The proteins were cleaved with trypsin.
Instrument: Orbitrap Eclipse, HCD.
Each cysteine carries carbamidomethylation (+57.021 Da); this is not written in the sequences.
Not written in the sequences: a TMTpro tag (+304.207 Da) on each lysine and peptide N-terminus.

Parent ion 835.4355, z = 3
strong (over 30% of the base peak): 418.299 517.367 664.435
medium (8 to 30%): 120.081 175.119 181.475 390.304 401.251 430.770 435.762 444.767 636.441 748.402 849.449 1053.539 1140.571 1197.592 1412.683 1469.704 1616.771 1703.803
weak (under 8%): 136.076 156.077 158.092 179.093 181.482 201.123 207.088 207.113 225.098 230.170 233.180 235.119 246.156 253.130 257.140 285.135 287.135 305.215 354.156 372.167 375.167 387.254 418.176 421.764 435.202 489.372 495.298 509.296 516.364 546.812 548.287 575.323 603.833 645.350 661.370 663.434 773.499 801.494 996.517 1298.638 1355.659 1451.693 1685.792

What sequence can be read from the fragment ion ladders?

The precursor at m/z 835.4355 with charge 3+ has a neutral mass of 2503.285 Da.

y ions in order from the C-terminus, measured from water plus a proton (19.018):
y1 175.119: +156.101 = R
y3 435.202: +260.083 = a gap, perhaps E + M
y4 548.287: +113.085 = L/I
y5 661.370: +113.083 = L/I
y6 748.402: +87.032 = S
y7 849.449: +101.047 = T
y8 996.517: +147.068 = F
y9 1053.539: +57.022 = G
y10 1140.571: +87.032 = S
y11 1197.592: +57.021 = G
y12 1298.638: +101.046 = T
y13 1355.659: +57.021 = G
y14 1412.683: +57.024 = G
y15 1469.704: +57.021 = G
y16 1616.771: +147.067 = F
y17 1703.803: +87.032 = S
The gap from the last y ion to the whole peptide (MH+) is 800.49, which corresponds to a gap that this step does not resolve

Reading the b ions from the N-terminus, with a proton (1.007) as the start:
b1 418.299: +417.292 = L/I with the terminal +304.21
b2 517.367: +99.068 = V
b3 664.435: +147.068 = F
b4 801.494: +137.059 = H

The steps fix LVFHSFGGGTGSGFTSLL<gap 260.083>R, where a mass stands for residues that they leave open. Mass does not tell L from I, so L stands for either.

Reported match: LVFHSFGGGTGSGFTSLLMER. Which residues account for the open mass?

260.083 Da is ME, whose residues add up to 260.083.
Whole peptide: calculated 2503.285 Da, measured 2503.285.

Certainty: 99%
Fragment ions: 120.081: Imm-F | 158.092: y1-NH3 | 175.119: y1 | 201.123: int. SL | 207.088: int. HS-H2O | 225.098: int. HS | 257.140: int. FH-CO | 285.135: int. FH | 287.135: y2-NH3 | 305.215: cleaved tag | 354.156: int. FHS-H2O | 372.167: int. FHS | 390.304: a1 | 401.251: b4++ | 418.176: y3-NH3 | 418.299: b1 | 435.202: y3 | 435.762: b5-H2O++ | 444.767: b5++ | 489.372: a2 | 509.296: b6-H2O++ | 517.367: b2 | 546.812: b7++ | 548.287: y4 | 575.323: b8++ | 603.833: b9++ | 636.441: a3 | 645.350: b10-H2O++ | 661.370: y5 | 664.435: b3 | 748.402: y6 | 773.499: a4 | 801.494: b4 | 849.449: y7 | 996.517: y8 | 1053.539: y9 | 1140.571: y10 | 1197.592: y11 | 1298.638: y12 | 1355.659: y13 | 1412.683: y14 | 1451.693: y15-H2O | 1469.704: y15 | 1616.771: y16 | 1685.792: y17-H2O | 1703.803: y17